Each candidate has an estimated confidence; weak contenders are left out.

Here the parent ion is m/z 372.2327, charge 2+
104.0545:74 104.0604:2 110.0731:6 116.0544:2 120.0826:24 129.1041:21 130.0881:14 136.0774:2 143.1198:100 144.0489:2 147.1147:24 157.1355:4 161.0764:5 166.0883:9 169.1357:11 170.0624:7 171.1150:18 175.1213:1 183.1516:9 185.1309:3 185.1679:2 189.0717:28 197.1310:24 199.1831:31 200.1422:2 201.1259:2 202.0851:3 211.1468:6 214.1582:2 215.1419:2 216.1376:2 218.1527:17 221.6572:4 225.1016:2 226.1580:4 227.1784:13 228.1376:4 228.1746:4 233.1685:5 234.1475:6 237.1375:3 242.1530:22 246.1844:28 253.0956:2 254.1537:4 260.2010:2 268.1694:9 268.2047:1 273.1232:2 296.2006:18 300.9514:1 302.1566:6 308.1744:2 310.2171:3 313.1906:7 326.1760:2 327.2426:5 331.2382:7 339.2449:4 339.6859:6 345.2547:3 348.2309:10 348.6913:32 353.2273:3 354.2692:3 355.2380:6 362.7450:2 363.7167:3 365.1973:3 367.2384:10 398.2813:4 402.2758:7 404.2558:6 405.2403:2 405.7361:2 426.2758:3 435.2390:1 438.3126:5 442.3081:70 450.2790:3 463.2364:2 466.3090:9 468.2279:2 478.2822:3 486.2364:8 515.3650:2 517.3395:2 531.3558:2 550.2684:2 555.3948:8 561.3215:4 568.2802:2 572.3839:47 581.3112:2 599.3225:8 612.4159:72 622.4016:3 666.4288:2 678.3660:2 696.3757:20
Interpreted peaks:
immonium M: 104.0545
y1-H2O: 129.1041
y1-NH3: 130.0881
y1: 147.1147
a2: 161.0764
b2: 189.0717
y4^2+: 221.6572
y2-H2O: 228.1746
y2: 246.1844
int GLP: 268.1694
int PVV: 296.2006
b3: 302.1566
int LPV: 310.2171
y3-H2O: 327.2426
y3: 345.2547
prec-NH3^2+: 363.7167
int GLPV: 367.2384
y4: 442.3081
y5: 555.3948
y6: 612.4159
Likeliest peptide: MGLPVVK
Est. probability: 0.99
Mods: none; Formula: C34H62N8O8S; Calculated mass: 742.4411 Da; Precursor error: +13.0 ppm; Matched intensity: 40%; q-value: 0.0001; Precursor neutral mass: 742.451 Da

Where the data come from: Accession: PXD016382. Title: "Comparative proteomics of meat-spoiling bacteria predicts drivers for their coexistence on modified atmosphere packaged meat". Recorded for this sample: material: bacterial cells; medium: meat simulation medium; time: exponential growth phase. Proteins were subjected to digestion with trypsin. Spectra from Q Exactive HF-X, fragmentation method HCD.